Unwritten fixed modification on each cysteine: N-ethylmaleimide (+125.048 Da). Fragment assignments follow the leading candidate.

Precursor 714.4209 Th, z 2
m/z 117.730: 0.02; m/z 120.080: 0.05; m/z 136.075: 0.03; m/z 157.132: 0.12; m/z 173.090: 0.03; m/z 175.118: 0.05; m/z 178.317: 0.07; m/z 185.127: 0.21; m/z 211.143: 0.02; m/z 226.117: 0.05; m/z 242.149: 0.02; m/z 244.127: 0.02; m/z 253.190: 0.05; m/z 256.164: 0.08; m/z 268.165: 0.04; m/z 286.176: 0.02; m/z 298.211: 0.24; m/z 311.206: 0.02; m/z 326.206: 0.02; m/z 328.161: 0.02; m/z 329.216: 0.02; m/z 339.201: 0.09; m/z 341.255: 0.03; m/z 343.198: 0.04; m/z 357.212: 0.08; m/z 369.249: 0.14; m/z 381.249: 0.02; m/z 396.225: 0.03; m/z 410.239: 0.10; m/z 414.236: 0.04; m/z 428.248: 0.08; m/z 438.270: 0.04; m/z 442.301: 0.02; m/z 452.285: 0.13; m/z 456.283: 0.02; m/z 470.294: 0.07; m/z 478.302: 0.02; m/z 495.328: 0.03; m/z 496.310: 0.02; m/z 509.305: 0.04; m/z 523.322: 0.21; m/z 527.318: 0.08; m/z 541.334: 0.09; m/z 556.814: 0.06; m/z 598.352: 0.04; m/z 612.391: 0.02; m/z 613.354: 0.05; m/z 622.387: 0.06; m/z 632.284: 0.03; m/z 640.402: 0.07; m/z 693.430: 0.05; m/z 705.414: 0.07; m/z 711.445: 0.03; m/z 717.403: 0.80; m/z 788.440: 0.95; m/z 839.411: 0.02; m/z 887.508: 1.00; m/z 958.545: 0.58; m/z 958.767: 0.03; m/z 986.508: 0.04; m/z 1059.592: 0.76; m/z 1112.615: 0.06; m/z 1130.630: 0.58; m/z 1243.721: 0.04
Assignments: 175.118 -> y1 +R | 717.403 -> y6 | 788.440 -> y7 +A | 887.508 -> y8 +V | 958.545 -> y9 +A | 1059.592 -> y10 +T | 1130.630 -> y11 +A | 1243.721 -> y12 +I | 185.127 -> b2 +AL | 298.211 -> b3 +I | 369.249 -> b4 +A | 470.294 -> b5 +T | 541.334 -> b6 +A | 640.402 -> b7 +V | 711.445 -> b8 +A | 1112.615 -> y11-H2O | 556.814 -> y11-H2O^2 | 613.354 -> y12-H2O^2 | 452.285 -> b5-H2O | 523.322 -> b6-H2O | 622.387 -> b7-H2O | 693.430 -> b8-H2O | 157.132 -> a2 | 341.255 -> a4 | 442.301 -> a5 | 705.414 -> parent-H2O^2 | 173.090 -> int. AT | 226.117 -> int. ATA-H2O | 242.149 -> int. AVA | 244.127 -> int. ATA | 268.165 -> int. VAP | 286.176 -> int. IAT | 339.201 -> int. AVAP | 343.198 -> int. ATAV | 357.212 -> int. IATA | 120.080 -> immonium F
Top hit: ALIATAVAPNFAIR
Match confidence: very strong, 99%
Mods: none
Chemical formula: C66H110N18O17
Monoisotopic mass: 1426.8296 Da
Bond coverage: 8 of 13
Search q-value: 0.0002
Neutral mass: 1426.827 Da
Specificity: one end was not made by the enzyme
Order not shown by the fragments: A1-L2, P9-I13

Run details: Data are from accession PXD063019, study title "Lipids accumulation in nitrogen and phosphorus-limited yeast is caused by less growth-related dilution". The study's record names Yarrowia lipolytica and Rhodotorula toruloides. Sample details: strain: IFO0880; material: cells; method: label-free data-dependent acquisition, Orbitrap Fusion Lumos. Digested with trypsin. Ions fragmented via HCD.